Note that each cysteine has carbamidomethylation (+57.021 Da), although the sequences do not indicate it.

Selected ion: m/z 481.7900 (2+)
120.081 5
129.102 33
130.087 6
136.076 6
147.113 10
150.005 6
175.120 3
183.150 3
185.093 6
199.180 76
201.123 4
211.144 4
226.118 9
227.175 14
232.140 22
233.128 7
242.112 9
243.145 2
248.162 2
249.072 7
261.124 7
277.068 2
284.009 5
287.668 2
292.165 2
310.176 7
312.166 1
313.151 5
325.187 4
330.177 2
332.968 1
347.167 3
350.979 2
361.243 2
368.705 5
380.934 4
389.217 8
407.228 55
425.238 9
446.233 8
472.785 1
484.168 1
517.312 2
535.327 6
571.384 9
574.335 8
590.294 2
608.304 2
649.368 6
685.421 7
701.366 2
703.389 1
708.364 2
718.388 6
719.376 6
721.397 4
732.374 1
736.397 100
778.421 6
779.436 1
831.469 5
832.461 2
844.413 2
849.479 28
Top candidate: IISNKPYK
How sure: fairly high
PTMs: none; Monoisotopic mass: 961.5597 Da; Precursor error: +6.0 ppm; Matched intensity: 71%; Cleavages seen: 7 of 7; Precursor neutral mass: 961.565 Da
Identified fragments:
  129.102 y1-H2O
  130.087 y1-NH3
  136.076 immonium Y
  147.113 y1
  199.180 a2
  201.123 int(IS)
  227.175 b2
  233.128 int(PY-CO)
  243.145 int(NK)
  261.124 int(PY)
  292.165 y2-H2O
  310.176 y2
  312.166 int(SNK-H2O)
  325.187 y5²⁺
  330.177 int(SNK)
  368.705 y6²⁺
  389.217 y3-H2O
  407.228 y3
  472.785 precursor-H2O²⁺
  517.312 y4-H2O
  535.327 y4
  649.368 y5
  718.388 y6-H2O
  719.376 y6-NH3
  736.397 y6
  831.469 y7-H2O
  832.461 y7-NH3
  849.479 y7

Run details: The sample was obtained from Homo sapiens. Tandem mass spectra were obtained by HCD.